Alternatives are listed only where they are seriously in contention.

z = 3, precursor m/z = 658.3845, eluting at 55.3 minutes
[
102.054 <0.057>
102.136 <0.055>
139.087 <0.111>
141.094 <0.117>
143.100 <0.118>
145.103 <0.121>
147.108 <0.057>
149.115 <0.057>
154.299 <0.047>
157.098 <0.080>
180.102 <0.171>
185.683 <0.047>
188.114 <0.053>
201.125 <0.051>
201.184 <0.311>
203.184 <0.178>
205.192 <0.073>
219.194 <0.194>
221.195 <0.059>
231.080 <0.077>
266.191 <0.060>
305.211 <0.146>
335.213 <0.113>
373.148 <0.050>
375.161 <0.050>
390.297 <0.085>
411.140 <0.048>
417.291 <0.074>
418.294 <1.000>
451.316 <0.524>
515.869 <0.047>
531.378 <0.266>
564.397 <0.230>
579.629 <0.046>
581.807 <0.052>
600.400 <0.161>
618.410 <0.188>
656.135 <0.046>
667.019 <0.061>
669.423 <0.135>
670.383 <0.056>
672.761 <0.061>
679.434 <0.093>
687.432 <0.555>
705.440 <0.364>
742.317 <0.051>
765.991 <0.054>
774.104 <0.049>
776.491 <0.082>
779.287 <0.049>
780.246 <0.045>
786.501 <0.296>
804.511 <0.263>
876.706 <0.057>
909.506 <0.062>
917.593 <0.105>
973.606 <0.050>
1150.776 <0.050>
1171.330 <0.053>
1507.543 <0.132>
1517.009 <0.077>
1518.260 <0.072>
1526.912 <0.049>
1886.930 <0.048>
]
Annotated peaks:
451.316  y1 +K(itraq8)
564.397  y2 +I
909.506  y5 +TED
418.294  b1 +(itraq8)-I
531.378  b2 +I
618.410  b3 +S
705.440  b4 +S
804.511  b5 +V
917.593  b6 +I
600.400  b3-H2O
687.432  b4-H2O
786.501  b5-H2O
390.297  a1
201.125  int. IS
102.054  Imm-E
305.211  cleaved tag
Putative peptide: (itraq8)-IISSVIM(ox)TEDIK(itraq8)
Confidence in the match: 99%
Formula: C73[13C]14H153N19[15N]2O27S
Matched intensity: 53%
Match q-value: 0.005
Stretches of unproven order: T8-D10

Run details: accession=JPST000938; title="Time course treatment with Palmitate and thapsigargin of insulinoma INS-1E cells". The material is from Rattus rattus. Sample details: material: INS-1E insulinoma cells; strain: INS-1E. Proteins were subjected to digestion with trypsin. Instrument = LTQ Orbitrap Velos; fragmentation = HCD.